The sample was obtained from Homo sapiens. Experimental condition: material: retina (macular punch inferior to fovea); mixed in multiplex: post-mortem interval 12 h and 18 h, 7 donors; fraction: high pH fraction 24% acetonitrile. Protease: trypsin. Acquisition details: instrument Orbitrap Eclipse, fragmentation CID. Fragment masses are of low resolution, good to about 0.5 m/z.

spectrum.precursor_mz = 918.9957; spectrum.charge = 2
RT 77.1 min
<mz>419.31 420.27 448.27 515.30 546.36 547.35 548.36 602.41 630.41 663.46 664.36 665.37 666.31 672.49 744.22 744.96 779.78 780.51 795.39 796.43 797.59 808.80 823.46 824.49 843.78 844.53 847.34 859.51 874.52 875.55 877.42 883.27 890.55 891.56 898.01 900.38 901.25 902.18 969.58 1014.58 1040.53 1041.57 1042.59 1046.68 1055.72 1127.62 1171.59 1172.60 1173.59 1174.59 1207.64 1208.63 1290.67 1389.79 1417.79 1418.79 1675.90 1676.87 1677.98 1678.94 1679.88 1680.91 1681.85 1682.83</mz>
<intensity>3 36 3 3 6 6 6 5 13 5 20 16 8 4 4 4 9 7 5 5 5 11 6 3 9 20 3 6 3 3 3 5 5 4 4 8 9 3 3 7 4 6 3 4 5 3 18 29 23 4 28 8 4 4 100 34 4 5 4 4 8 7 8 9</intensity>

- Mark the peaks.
  448.27 = y3; 547.35 = y4; 823.46 = y6; 1207.64 = y10; 1417.79 = y12; 420.27 = b1; 630.41 = b3; 1014.58 = b7; 1127.62 = b8; 1290.67 = b9; 1389.79 = b10; 796.43 = b5-H2O; 602.41 = a3; 824.49 = y6+i; 1208.63 = y10+i; 1418.79 = y12+i

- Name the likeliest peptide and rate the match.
  (tmtpro)-DPLPSAELYVLC(cam)R, 0.99

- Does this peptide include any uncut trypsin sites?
  No.

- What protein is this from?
  Probable bifunctional dTTP/UTP pyrophosphatase/methyltransferase protein (ASMTL, O95671), residues 513 to 525.

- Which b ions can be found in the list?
  b1, b3, b7, b8, b9 and b10.